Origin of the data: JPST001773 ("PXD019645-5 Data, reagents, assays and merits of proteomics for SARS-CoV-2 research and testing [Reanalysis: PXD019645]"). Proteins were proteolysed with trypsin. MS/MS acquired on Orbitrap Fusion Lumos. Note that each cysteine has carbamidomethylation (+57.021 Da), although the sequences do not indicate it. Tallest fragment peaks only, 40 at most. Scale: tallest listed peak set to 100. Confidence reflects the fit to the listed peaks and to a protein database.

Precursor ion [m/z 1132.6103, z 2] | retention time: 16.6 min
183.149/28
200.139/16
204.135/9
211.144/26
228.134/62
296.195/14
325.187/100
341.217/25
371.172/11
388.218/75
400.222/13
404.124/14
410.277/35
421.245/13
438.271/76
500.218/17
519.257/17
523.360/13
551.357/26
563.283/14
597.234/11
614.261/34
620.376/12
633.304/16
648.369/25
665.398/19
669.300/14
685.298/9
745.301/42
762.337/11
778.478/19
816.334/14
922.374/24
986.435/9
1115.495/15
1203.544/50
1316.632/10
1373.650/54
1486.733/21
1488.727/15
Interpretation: LNLPINIIGLAPLCENMPSGK (0.99)
Modified residues: only the fixed ones | Molecular formula: C100H170N26O29S2 | Precursor error: -0.4 ppm | Explained intensity: 88% | Bonds covered: 15 of 20 | Measured neutral mass: 2263.206 Da | Stretches of unproven order: L1-N2, A11-L13, P18-S19, G20-K21
Ions assigned: 183.15 is internal-LP-CO, 200.14 is a2, 204.14 is y2, 211.14 is internal-LP, 228.13 is b2, 325.19 is internal-NLP, 341.22 is b3, 371.17 is internal-PLC, 388.22 is y4, 404.12 is internal-CEN, 410.28 is a4, 421.25 is b4-NH3, 438.27 is b4, 500.22 is internal-PLCE, 519.26 is y5, 523.36 is a5, 551.36 is b5, 614.26 is internal-PLCEN, 633.30 is y6, 648.37 is b6-NH3, 665.40 is b6, 745.30 is internal-PLCENM, 762.34 is y7, 778.48 is b7, 922.37 is y8, 1115.50 is y10-NH3, 1203.54 is y11, 1316.63 is y12, 1373.65 is y13, 1486.73 is y14